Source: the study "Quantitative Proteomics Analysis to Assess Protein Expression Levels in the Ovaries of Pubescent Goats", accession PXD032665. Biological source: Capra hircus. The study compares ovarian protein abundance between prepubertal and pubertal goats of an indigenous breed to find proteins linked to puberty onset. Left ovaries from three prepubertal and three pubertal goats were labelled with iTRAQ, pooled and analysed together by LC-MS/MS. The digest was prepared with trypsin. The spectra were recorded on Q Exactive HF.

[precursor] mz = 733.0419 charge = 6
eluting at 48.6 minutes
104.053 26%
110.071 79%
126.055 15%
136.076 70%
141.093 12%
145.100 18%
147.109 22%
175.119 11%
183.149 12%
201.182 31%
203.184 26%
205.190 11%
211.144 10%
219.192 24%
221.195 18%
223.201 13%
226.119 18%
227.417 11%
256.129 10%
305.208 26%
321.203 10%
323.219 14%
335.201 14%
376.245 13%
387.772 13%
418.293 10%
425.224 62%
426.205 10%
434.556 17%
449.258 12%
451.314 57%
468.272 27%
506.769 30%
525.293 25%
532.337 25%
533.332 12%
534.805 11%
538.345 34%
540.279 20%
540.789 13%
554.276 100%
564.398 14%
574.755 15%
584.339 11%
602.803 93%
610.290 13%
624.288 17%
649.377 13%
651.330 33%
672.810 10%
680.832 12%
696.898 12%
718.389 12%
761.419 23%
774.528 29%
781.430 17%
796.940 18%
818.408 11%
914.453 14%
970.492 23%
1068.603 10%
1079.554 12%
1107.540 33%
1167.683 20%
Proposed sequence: (+304.21)-YGPQYGHPPPPPPPPEYGPHADSPVLMVYGLDQSK(+304.21), 90%
Precursor error: -1.4 ppm
Bonds covered: 9 of 34
From protein: Heteroous nuclear ribonucleoprotein L (HNRNPL, A0A452FHY4)
Organism: Capra hircus
Fragment annotation:
104.053 26% imm(M)
110.071 79% imm(H)
126.055 15% ?
136.076 70% imm(Y)
141.093 12% ?
145.100 18% ?
147.109 22% ?
175.119 11% ?
183.149 12% ?
201.182 31% ?
203.184 26% ?
205.190 11% ?
211.144 10% ?
219.192 24% ?
221.195 18% ?
223.201 13% ?
226.119 18% internal PQ
227.417 11% ?
256.129 10% ?
305.208 26% whole tag
321.203 10% ?
323.219 14% ?
335.201 14% ?
376.245 13% ?
387.772 13% ?
418.293 10% ?
425.224 62% ?
426.205 10% ?
434.556 17% ?
449.258 12% ?
451.314 57% y1
468.272 27% b1
506.769 30% ?
525.293 25% b2
532.337 25% ?
533.332 12% ?
534.805 11% ?
538.345 34% y2
540.279 20% ?
540.789 13% ?
554.276 100% b7^2
564.398 14% ?
574.755 15% ?
584.339 11% ?
602.803 93% b8^2
610.290 13% ?
624.288 17% ?
649.377 13% y3-NH3
651.330 33% b9^2
672.810 10% ?
680.832 12% ?
696.898 12% ?
718.389 12% ?
761.419 23% ?
774.528 29% ?
781.430 17% y4
796.940 18% ?
818.408 11% ?
914.453 14% ?
970.492 23% b6
1068.603 10% ?
1079.554 12% a7
1107.540 33% b7
1167.683 20% ?